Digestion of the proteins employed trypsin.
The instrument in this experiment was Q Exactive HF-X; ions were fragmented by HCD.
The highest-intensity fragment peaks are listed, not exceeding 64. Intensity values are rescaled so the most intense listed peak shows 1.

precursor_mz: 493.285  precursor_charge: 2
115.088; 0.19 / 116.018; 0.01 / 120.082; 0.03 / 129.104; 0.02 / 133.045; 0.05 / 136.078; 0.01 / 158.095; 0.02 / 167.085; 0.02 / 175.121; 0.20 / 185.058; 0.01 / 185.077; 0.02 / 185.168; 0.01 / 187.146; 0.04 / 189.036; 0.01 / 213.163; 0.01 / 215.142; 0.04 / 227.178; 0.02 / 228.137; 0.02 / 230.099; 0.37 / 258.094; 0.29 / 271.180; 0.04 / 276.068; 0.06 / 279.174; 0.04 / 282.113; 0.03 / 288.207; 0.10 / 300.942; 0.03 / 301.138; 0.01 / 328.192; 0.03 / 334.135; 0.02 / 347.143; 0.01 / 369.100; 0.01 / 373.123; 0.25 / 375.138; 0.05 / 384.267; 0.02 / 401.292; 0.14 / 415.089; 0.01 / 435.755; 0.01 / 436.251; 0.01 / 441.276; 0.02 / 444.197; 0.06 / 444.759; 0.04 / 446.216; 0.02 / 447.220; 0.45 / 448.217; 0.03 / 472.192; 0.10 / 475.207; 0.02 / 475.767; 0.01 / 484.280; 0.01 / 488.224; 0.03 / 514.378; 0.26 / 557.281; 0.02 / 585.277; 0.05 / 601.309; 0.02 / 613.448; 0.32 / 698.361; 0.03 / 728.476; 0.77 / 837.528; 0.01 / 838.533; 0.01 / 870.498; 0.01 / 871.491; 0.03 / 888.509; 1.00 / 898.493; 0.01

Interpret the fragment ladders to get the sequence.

The precursor is at m/z 493.285, its charge is 2+, and its neutral mass is 984.555 Da.

y ladder, read from the C-terminal end, beginning with water plus a proton (19.018):
y1 175.121: +156.103 = R
y2 288.207: +113.086 = L/I
y3 401.292: +113.085 = L/I
y4 514.378: +113.086 = L/I
y5 613.448: +99.070 = V
y6 728.476: +115.028 = D
y7 888.509: +160.033 = C(+57.02)
MH+ exceeds the last y ion by 97.05, corresponding to P

b series, read from the N-terminus, beginning at a proton (1.007):
b2 258.094: +257.087 = a gap that may be C(+57.02) + P, or E + Q (this step gives no order)
b3 373.123: +115.029 = D
b4 472.192: +99.069 = V
b5 585.277: +113.085 = L/I
b6 698.361: +113.084 = L/I
From the last b ion up to MH+ less water: 269.19 = a gap that may be L/I + R (this step gives no order)

This spectrum was matched to PC[+57.0215]DVLIIR, which has a computed mass of 984.543 Da. Caveat: nothing in these steps tells L from I.

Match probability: 99%
Fragment assignments: [(133.045, "imm C(cam)"), (158.095, "y1-NH3"), (175.121, "y1"), (185.168, "VL-CO internal"), (213.163, "VL internal"), (227.178, "LI internal"), (230.099, "a2"), (258.094, "b2"), (271.180, "y2-NH3"), (276.068, "C[+57.0215]D internal"), (288.207, "y2"), (328.192, "DVL internal"), (373.123, "b3"), (375.138, "C[+57.0215]DV internal"), (384.267, "y3-NH3"), (401.292, "y3"), (435.755, "y7-H2O 2+"), (441.276, "DVLI internal"), (444.197, "a4"), (444.759, "y7 2+"), (472.192, "b4"), (484.280, "precursor-H2O 2+"), (488.224, "C[+57.0215]DVL internal"), (514.378, "y4"), (557.281, "a5"), (585.277, "b5"), (613.448, "y5"), (698.361, "b6"), (728.476, "y6"), (870.498, "y7-H2O"), (888.509, "y7")]